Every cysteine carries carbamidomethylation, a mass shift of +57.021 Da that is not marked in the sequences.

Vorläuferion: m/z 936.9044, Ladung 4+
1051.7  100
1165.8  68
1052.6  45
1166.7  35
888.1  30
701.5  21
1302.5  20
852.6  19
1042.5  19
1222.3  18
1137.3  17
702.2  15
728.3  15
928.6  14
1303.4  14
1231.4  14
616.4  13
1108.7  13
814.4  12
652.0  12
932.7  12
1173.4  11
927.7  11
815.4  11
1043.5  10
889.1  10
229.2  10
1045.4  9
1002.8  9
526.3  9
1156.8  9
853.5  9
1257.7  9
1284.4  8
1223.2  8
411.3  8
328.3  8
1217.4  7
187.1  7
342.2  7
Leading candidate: GPQQDSDSDDGEALGGNPMVAGFQDDVDIEDQTHGK 98%
Error: +3.2 ppm
Bonds covered: 15 of 35
From protein: Rab-like protein 6 (Rabl6, Q5U3K5)
Position in protein: 431-466
Observed mass: 3743.588 Da
Order not shown by the fragments: G1-Q4, S6-D7, S8-D10, G11-E12, M19-V20, G22-V27, D28-I29, E30-K36
Ion assignments: y2-NH3 187.1, b4 411.3, b5 526.3, b12^2 616.4, b13^2 652.0, y19^3 701.5, b7 728.3, y7 814.4, y15^2 852.6, y16^2 888.1, b19-H2O^2 or y8 927.7, prec-H2O^4 932.7, y18^2 1002.8, y9 1042.5, y9+i 1043.5, b10 1045.4, y19^2 1051.7, y20^2 1108.7, y21^2 1137.3, y22^2 1165.8, y23^2 1222.3, b12 1231.4, y24^2 1257.7, b13-H2O 1284.4, b13 1302.5, b13+i 1303.4

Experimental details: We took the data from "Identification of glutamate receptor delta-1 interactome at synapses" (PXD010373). Derived from Mus musculus. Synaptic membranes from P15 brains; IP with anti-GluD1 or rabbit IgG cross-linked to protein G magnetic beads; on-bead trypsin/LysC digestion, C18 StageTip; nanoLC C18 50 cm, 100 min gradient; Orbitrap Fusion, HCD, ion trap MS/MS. Conditions of this sample: strain: Swiss; material: brain synaptic membrane fraction; time: postnatal day 15; extract: immunoprecipitation, on-bead tryptic digest. Protease used: trypsin. MS2 spectra: HCD, acquired on Orbitrap Fusion Lumos. MS2 resolution: low (0.5 m/z tolerance).